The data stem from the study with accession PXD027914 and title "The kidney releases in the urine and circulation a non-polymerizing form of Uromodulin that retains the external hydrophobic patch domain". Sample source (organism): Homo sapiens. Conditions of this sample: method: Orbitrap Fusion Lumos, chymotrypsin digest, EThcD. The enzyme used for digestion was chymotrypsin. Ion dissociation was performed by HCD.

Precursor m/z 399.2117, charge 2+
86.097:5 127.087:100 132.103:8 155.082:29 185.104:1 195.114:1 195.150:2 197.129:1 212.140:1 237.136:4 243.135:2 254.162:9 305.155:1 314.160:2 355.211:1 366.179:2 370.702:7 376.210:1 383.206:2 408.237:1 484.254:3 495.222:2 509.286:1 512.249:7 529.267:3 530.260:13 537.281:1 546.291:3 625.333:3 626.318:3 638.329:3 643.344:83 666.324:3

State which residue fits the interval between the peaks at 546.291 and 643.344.
Gap of 97.053 observed, consistent with residue mass 97.053 for proline (P).

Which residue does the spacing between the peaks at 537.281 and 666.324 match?
The step is 129.043; glutamate (E) has residue mass 129.043 and matches it.

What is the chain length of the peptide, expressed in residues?
7 residues in total.

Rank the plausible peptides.
GPPREEL (99%)

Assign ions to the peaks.
132.103 -> y(1) +L, 546.291 -> y(4) +REE, 643.344 -> y(5) +P, 370.702 -> y(6)^2 +P, 155.082 -> b(2) +GP, 408.237 -> b(4) +PR, 537.281 -> b(5) +E, 666.324 -> b(6) +E, 243.135 -> y(2)-H2O, 529.267 -> y(4)-NH3, 625.333 -> y(5)-H2O, 626.318 -> y(5)-NH3, 127.087 -> a(2), 509.286 -> a(5), 638.329 -> a(6), 195.114 -> internal PP, 254.162 -> internal PR, 383.206 -> internal PRE, 512.249 -> internal PREE, 86.097 -> imm L/I

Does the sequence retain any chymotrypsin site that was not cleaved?
Missed cleavages: none.

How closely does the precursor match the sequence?
Against the calculated m/z of 399.2112, the error is +1.2 ppm.

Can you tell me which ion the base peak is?
What appears at m/z 127.087 is a(2), namely the first 2 residues (GP), charge 1+, minus CO.